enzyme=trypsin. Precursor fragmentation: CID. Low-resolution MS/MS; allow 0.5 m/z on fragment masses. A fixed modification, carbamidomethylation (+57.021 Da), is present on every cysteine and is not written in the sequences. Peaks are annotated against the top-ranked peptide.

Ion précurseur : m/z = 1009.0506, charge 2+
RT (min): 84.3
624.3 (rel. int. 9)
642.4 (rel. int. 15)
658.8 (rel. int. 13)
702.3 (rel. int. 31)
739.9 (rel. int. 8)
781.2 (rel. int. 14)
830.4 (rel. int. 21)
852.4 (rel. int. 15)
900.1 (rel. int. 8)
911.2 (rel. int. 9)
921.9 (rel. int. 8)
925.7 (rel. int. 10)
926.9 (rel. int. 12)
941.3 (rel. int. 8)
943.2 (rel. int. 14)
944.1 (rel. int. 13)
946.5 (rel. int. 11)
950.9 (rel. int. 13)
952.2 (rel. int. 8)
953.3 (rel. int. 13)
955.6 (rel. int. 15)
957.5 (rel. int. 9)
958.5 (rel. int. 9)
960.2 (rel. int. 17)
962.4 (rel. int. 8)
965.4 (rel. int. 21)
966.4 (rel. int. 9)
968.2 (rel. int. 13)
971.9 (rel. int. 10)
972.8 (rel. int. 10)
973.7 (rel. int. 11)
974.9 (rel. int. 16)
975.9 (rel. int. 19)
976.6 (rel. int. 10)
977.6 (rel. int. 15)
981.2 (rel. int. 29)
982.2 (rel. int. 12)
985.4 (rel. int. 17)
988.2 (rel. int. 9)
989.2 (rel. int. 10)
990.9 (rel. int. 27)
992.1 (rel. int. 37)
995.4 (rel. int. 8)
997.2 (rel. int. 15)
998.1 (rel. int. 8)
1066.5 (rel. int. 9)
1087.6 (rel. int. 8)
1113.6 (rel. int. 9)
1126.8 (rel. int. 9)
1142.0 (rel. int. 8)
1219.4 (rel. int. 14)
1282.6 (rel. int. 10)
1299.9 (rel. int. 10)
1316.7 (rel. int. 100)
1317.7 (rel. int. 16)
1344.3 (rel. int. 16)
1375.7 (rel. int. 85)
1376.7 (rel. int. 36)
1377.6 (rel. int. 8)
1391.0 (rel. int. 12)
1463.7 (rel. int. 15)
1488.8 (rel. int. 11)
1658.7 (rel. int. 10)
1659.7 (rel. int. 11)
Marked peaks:
| m/z | ion |
|---|---|
| 1375.7 | y13 |
| 1376.7 | y13 isotope |
| 965.4 | y9 |
| 642.4 | b7 |
| 852.4 | y8 |
| 1488.8 | y14 |
| 966.4 | y9 isotope |
| 624.3 | b7-H2O |
| 921.9 | y18^2 |
Peptide candidates:
#1 SSILGALPVDVIAN(deam)AYGISR	medium
Observed mass: 2016.087 Da